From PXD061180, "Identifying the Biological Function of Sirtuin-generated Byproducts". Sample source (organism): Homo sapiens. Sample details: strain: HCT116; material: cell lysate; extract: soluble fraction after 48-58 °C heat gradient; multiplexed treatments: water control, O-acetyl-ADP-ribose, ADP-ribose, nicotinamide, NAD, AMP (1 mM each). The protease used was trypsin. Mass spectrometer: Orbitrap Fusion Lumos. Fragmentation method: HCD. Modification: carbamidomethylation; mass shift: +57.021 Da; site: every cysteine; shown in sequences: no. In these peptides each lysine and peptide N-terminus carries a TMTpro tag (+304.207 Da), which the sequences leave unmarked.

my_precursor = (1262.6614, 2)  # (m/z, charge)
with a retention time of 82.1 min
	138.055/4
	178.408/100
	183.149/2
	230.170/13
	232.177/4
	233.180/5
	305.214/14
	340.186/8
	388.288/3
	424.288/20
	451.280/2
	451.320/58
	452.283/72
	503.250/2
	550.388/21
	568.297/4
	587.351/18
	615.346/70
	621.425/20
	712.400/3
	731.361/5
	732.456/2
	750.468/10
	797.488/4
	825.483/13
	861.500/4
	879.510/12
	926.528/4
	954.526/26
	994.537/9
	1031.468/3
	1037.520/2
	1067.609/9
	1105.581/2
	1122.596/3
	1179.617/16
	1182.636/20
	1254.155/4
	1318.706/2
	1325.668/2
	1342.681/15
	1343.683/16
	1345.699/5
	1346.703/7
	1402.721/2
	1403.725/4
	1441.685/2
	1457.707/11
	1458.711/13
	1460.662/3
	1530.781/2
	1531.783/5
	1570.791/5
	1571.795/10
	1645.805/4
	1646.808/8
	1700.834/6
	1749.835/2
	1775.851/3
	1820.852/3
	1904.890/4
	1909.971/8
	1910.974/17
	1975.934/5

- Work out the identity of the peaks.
  305.21 -> tag ion, 340.19 -> int(PLE), 424.29 -> a1, 451.32 -> y1, 452.28 -> b1, 503.25 -> int(YPLE), 550.39 -> y2, 568.30 -> int(PLEID), 587.35 -> a2, 615.35 -> b2, 621.43 -> y3, 712.40 -> b3, 731.36 -> int(PLEIDY), 732.46 -> y4-H2O, 750.47 -> y4, 797.49 -> a4, 825.48 -> b4, 861.50 -> y5-H2O, 879.51 -> y5, 926.53 -> a5, 954.53 -> b5, 994.54 -> y6, 1067.61 -> b6, 1122.60 -> y7, 1179.62 -> y8, 1182.64 -> b7, 1254.16 -> precursor-NH3++, 1342.68 -> y9, 1343.68 -> y9 isotope, 1345.70 -> b8, 1346.70 -> b8 isotope, 1402.72 -> b9, 1403.73 -> b9 isotope, 1457.71 -> y10, 1458.71 -> y10 isotope, 1530.78 -> b10, 1570.79 -> y11, 1571.80 -> y11 isotope, 1645.81 -> b11, 1646.81 -> b11 isotope, 1909.97 -> y14, 1910.97 -> y14 isotope

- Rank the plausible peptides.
  FYPLEIDYGQDEEAVK
Confidence: confident, 99%

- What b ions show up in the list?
  b1, b2, b3, b4, b5, b6, b7, b8, b9, b10 and b11.

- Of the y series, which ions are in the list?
  y1, y2, y3, y4, y5, y6, y7, y8, y9, y10, y11 and y14.

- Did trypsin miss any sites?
  Missed sites: 0.

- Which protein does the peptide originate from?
  Poly [ADP-ribose] polymerase 1 (PARP1, P09874), residues 638 to 653.